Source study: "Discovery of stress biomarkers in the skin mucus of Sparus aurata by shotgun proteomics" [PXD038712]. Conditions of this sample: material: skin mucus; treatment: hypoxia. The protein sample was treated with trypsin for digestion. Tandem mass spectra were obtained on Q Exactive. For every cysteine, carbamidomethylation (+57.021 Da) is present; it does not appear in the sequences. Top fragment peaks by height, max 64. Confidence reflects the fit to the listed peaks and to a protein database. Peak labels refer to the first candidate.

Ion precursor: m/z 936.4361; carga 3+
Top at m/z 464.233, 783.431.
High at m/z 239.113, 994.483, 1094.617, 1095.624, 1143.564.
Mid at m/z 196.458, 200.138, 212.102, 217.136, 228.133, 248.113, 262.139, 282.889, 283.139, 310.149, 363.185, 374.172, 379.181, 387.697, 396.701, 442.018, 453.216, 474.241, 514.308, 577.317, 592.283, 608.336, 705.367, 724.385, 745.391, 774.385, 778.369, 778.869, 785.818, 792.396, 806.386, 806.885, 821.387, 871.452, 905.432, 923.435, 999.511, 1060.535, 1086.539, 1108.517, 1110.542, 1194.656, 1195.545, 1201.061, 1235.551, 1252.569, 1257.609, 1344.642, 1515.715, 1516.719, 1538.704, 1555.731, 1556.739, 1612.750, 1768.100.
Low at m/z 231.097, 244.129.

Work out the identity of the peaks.
212.102 is PN internal | 239.113 is b2 | 244.129 is y2-H2O | 262.139 is y2 | 283.139 is PGQ internal | 310.149 is b3 | 363.185 is y3 | 387.697 is b8-H2O^2 | 396.701 is b8^2 | 453.216 is b9-H2O^2 | 577.317 is y5 | 592.283 is b6 | 705.367 is b7 | 724.385 is y6 | 774.385 is b8-H2O | 778.369 is y14^2 | 778.869 is y14^2 iso1 | 792.396 is b8 | 806.885 is y15^2 | 871.452 is y7 | 905.432 is b9-H2O | 923.435 is b9 | 994.483 is b10 | 999.511 is y8 | 1086.539 is y9 | 1108.517 is b11 | 1143.564 is y10 | 1195.545 is b12 | 1201.061 is y23^2 | 1235.551 is b13-NH3 | 1252.569 is b13 | 1257.609 is y11 | 1344.642 is y12 | 1538.704 is y14-NH3 | 1555.731 is y14 | 1556.739 is y14 iso1 | 1612.750 is y15

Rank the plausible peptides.
HTAPGQLSMANSGPNSNGSQFFITTDK
How sure: near certain

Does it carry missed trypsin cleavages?
Zero.

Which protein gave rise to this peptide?
Peptidyl-prolyl cis-trans isomerase E (PPIE, A0A671WE47), residues 229 to 255.

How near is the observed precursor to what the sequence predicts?
The theoretical value, m/z 936.4400, yields a relative error of -4.1 ppm.